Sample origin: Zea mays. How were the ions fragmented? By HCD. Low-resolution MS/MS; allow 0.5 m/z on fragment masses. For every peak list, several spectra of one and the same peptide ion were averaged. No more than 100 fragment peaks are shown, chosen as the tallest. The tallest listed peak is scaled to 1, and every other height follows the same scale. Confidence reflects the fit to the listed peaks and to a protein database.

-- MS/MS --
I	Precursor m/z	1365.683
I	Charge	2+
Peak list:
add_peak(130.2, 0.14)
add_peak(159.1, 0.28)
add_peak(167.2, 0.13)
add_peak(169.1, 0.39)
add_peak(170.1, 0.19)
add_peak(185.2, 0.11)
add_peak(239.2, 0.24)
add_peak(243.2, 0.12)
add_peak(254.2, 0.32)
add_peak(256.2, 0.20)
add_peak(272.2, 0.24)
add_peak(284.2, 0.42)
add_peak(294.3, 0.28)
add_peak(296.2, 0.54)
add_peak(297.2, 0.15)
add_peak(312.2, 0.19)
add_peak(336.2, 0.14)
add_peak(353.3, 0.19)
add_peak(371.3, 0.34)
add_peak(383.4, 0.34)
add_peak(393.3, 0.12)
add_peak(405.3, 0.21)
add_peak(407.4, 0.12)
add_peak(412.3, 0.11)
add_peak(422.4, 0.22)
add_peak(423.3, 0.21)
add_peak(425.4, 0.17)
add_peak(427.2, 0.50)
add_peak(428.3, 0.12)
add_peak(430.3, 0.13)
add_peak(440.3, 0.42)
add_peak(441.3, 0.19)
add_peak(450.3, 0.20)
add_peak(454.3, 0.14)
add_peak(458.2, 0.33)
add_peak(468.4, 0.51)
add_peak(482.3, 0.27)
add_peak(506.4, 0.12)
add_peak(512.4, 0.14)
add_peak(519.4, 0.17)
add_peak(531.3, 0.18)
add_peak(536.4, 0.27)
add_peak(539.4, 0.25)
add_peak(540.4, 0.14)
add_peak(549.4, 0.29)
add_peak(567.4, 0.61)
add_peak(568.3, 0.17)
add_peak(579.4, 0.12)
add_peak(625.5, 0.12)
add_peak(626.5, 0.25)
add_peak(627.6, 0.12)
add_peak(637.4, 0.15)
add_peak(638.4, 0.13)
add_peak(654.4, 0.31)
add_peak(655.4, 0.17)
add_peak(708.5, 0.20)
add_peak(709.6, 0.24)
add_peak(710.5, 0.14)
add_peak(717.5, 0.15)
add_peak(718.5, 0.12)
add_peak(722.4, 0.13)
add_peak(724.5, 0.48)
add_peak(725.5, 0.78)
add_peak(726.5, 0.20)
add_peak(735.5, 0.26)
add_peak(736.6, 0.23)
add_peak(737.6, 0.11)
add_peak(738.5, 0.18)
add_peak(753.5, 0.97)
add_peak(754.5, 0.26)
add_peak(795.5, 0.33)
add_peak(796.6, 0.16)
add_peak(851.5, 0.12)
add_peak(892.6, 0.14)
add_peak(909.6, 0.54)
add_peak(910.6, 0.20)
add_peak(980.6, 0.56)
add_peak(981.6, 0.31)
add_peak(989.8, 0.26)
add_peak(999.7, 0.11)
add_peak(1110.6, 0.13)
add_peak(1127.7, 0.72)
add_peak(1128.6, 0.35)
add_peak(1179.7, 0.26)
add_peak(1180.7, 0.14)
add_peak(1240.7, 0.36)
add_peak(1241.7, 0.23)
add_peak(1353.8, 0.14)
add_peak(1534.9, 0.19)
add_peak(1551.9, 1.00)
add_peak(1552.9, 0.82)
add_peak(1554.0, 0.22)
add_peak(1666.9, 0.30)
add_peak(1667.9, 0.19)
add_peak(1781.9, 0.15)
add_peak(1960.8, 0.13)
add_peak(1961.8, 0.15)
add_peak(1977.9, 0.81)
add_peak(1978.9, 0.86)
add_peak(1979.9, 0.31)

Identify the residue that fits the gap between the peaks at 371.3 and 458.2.
Gap: 86.9 | Match: serine (S) | Residue mass: 87.0

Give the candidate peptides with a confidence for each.
WPSSPVVPVDDPTLLFANAGMNQFK
P(correct): 0.99

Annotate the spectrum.
y14 = 1551.9, b7 = 753.5, y14 isotope = 1552.9, a7 = 725.5, y10 = 1127.7, y9 = 980.6, y8 = 909.6, y6 = 724.5, b4-H2O = 440.3, b2 = 284.2, y11 = 1240.7, y10 isotope = 1128.6, b3 = 371.3, b4 = 458.2, y7 = 795.5, y9 isotope = 981.6, b6 = 654.4, y15 = 1666.9, y2 = 294.3, y4 = 536.4, y18(2+) = 989.8, b7 isotope = 754.5, b11 = 1179.7, b7-H2O = 735.5, a6 = 626.5, y11 isotope = 1241.7, y3 = 422.4, y3-NH3 = 405.3, a2 = 256.2, y8 isotope = 910.6, y14-NH3 = 1534.9, b3-H2O = 353.3, y15 isotope = 1667.9, b6 isotope = 655.4, y4-NH3 = 519.4, y7 isotope = 796.6, y16 = 1781.9, y12 = 1353.8, y8-NH3 = 892.6, y1-NH3 = 130.2, b11 isotope = 1180.7, y10-NH3 = 1110.6, a4 = 430.3

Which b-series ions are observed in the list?
b2, b3, b4, b6, b7 and b11.